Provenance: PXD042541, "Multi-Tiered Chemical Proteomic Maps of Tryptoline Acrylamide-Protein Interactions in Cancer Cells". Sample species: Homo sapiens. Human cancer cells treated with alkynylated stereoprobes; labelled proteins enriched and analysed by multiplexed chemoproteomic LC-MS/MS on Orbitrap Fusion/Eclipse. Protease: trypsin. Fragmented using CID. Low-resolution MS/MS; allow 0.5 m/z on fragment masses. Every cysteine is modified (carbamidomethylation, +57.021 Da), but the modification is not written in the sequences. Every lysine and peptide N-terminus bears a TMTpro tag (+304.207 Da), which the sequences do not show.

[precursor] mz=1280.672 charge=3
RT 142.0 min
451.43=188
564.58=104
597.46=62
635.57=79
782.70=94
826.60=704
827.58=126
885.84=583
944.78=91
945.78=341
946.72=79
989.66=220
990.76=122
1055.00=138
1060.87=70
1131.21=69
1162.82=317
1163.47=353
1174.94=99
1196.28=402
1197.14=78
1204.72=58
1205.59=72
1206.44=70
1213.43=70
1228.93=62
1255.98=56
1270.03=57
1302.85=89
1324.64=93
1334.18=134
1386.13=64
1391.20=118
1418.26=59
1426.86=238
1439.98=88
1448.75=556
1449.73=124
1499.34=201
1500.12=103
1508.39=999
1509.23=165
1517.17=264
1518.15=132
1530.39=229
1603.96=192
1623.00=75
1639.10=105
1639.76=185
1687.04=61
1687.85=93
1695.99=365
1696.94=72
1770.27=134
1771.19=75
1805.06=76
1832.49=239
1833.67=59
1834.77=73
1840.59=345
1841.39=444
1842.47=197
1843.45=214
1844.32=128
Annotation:
* 451.43 = y1+
* 564.58 = y2+
* 597.46 = b2+
* 635.57 = y3+
* 782.70 = y4+
* 826.60 = b4+
* 827.58 = b4+ iso1
* 885.84 = b12++
* 945.78 = y5+
* 946.72 = y5+ iso1
* 989.66 = b5+
* 1055.00 = b15++
* 1060.87 = y6+
* 1162.82 = b17++
* 1174.94 = y7+
* 1213.43 = b18++
* 1270.03 = b19++
* 1302.85 = y8+
* 1334.18 = b20++ or y20++
* 1391.20 = b21++
* 1517.17 = y10+
* 1518.15 = y10+ iso1
* 1639.10 = b25++
Top candidate: YENDYPSVILRDPLQTDTLQNDYFAIK, confident, 99%
Modified residues: only the fixed ones
Molecular formula: C162[13C]14H269N37[15N]4O54
Theoretical neutral mass: 3838.9915 Da
Intensity explained: 36%
Protein: Protein C-ets-1 (ETS1, P14921)
Protein positions: 201-227
Protein's organism: Homo sapiens